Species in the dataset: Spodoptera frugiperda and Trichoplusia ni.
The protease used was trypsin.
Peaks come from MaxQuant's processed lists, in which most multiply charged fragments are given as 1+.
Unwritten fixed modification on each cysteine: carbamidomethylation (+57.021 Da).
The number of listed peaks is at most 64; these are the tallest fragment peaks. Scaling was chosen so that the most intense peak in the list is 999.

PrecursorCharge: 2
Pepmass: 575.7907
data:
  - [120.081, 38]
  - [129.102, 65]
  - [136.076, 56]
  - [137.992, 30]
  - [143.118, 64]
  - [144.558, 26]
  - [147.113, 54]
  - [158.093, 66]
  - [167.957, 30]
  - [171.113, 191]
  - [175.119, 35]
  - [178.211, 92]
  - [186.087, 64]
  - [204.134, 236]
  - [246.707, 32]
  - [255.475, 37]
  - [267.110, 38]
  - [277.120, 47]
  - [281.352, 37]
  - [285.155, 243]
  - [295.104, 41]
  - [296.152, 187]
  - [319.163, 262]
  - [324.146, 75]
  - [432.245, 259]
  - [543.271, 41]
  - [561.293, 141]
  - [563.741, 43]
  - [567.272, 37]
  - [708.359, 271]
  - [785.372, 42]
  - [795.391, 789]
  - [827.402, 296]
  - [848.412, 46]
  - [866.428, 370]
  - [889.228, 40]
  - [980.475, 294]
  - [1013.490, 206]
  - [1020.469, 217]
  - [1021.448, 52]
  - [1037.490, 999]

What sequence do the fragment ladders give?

The neutral mass calculated from the precursor m/z 575.7907 and charge 2+ is 1149.567 Da.

y-ion series, C-terminus onward, starting at 19.018 (water plus a proton):
y1 147.113: +128.095 = K
y2 204.134: +57.021 = G
y3 319.163: +115.029 = D
y4 432.245: +113.082 = L/I
y5 561.293: +129.048 = E
y6 708.359: +147.066 = F
y7 795.391: +87.032 = S
y8 866.428: +71.037 = A
y9 980.475: +114.047 = N
y10 1037.490: +57.015 = G
MH+ minus the last y ion: 113.08 = L/I

We read the b series from the N-terminus, starting from a proton (1.007):
b2 171.113: +170.106 = possibly A + V, or G + L/I
b3 285.155: +114.042 = N

Record: peptide IGNASFEIDGK, matched; mass 1149.567 Da, calculated. The masses do not tell L from I, so that choice is not read from the ladders.

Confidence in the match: 0.99
Labelled peaks:
  120.081 Imm-F
  129.102 y1-H2O
  143.118 a2
  147.113 y1
  158.093 internal-NA-CO
  171.113 b2
  186.087 internal-NA
  204.134 y2
  277.120 internal-FE
  285.155 b3
  319.163 y3
  432.245 y4
  543.271 y5-H2O
  561.293 y5
  567.272 precursor-NH3 2+
  708.359 y6
  795.391 y7
  848.412 y8-H2O
  866.428 y8
  980.475 y9
  1020.469 y10-NH3
  1037.490 y10